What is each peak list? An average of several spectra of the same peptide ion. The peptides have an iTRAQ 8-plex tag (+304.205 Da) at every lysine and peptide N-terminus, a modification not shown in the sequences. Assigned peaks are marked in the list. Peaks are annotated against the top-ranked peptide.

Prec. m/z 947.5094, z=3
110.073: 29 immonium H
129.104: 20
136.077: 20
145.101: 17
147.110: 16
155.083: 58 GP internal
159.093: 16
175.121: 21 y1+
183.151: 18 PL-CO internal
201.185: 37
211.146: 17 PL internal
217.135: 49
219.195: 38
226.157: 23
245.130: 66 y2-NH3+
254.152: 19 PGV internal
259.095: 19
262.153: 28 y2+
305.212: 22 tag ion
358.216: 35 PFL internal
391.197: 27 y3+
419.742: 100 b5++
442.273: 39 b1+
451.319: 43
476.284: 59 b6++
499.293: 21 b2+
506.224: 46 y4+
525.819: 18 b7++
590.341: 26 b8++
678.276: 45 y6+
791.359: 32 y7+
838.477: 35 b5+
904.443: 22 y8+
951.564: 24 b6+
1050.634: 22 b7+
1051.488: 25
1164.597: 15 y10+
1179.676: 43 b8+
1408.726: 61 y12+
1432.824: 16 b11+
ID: HGPLEIVEPGVPFLFLLGN[+0.9840]DESR (confidence 99%)
Monoisotopic mass: 2839.5063 Da
Matched intensity: 75%
Bond coverage: 15 of 22
Protein match: Fructoselysine 6-phosphate deglycase (frlB, P0AC00)
Position in protein: 249-271
Order not fixed by the main ion series: P3-E5, P9-V11, P12-F13, L14-F15, G18-N19

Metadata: Sample from Escherichia coli. Fragment ions were generated by HCD.